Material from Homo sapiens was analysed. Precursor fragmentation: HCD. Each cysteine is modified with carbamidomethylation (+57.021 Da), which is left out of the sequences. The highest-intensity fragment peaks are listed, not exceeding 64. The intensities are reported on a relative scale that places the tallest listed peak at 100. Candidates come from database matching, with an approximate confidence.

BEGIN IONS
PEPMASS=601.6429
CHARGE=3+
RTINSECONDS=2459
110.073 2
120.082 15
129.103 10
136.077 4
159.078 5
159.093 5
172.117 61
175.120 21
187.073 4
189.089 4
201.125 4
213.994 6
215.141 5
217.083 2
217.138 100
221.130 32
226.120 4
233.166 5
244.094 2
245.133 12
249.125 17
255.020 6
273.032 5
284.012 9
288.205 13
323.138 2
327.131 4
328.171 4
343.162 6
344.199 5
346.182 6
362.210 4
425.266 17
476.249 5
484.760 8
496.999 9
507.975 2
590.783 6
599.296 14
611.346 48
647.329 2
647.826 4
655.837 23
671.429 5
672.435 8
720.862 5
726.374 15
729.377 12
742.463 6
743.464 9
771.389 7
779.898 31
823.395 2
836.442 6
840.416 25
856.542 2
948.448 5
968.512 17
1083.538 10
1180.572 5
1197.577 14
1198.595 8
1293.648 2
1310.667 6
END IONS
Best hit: MITFLNDKNDWHLR (prob. 0.99)
PTMs: none
Molecular formula: C81H123N23O22S
Precursor error: +7.5 ppm
Intensity explained: 72%
Neutral mass: 1801.907 Da
Stretches of unproven order: none
Fragment ions:
- y1 +R, 175.120
- y2 +L, 288.205
- y3 +H, 425.266
- y4 +W, 611.346
- y5 +D, 726.374
- y6 +N, 840.416
- y7 +K, 968.512
- y7(2+), 484.760
- y8 +D, 1083.538
- y9 +N, 1197.577
- y9(2+), 599.296
- y10 +L, 1310.667
- y10(2+), 655.837
- y11(2+) +F, 729.377
- y12(2+) +T, 779.898
- y13(2+) +I, 836.442
- b2 +MI, 245.133
- b3 +T, 346.182
- y6-NH3, 823.395
- y7-NH3(2+), 476.249
- y9-NH3(2+), 590.783
- y10-NH3, 1293.648
- y10-NH3(2+), 647.329
- y11-NH3(2+), 720.862
- y12-NH3(2+), 771.389
- b3-H2O, 328.171
- a2, 217.138
- IT internal, 215.141
- TF-CO internal, 221.130
- TF internal, 249.125
- LND internal, 343.162
- ITF-H2O internal, 344.199
- ITF internal, 362.210
- imm H, 110.073
- imm F, 120.082
- imm W, 159.093